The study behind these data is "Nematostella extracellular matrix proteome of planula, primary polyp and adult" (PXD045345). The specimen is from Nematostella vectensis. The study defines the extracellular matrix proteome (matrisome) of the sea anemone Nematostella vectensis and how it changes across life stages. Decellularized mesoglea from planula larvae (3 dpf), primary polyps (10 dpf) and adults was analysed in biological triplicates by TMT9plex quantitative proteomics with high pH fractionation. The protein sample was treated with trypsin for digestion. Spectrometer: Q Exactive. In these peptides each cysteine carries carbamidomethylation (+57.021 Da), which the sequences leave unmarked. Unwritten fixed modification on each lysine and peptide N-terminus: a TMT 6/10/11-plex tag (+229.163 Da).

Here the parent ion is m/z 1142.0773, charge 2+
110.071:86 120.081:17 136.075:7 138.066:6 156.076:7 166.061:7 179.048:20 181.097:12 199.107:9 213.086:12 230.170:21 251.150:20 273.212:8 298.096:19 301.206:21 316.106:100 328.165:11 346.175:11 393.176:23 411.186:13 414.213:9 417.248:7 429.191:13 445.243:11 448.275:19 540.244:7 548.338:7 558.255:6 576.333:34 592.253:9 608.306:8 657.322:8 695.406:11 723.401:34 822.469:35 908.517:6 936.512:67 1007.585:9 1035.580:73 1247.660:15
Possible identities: {"AFQFVNVPDPTFVYIHC": "99%"}
Monoisotopic mass: 2282.1397 Da
Intensity explained: 93%
Source protein: Uncharacterized protein (NEMVEDRAFT_v1g238064, A7RGF1)
Protein positions: 400-416
Peaks accounted for: imm(H) = 110.071 | imm(F) = 120.081 | imm(Y) = 136.075 | y1 = 179.048 | internal PT-H2O = 181.097 | internal PT = 199.107 | internal PD = 213.086 | tag ion = 230.170 | internal IH = 251.150 | a1 = 273.212 | y2-H2O = 298.096 | b1 = 301.206 | y2 = 316.106 | internal PTF-H2O = 328.165 | internal PTF = 346.175 | internal PDPT = 411.186 | internal YIH = 414.213 | y3 = 429.191 | internal PTFV = 445.243 | b2 = 448.275 | a3 = 548.338 | internal PDPTF = 558.255 | b3 = 576.333 | y4 = 592.253 | internal PTFVY = 608.306 | internal PDPTFV = 657.322 | a4 = 695.406 | b4 = 723.401 | b5 = 822.469 | a6 = 908.517 | b6 = 936.512 | a7 = 1007.585 | b7 = 1035.580 | b9 = 1247.660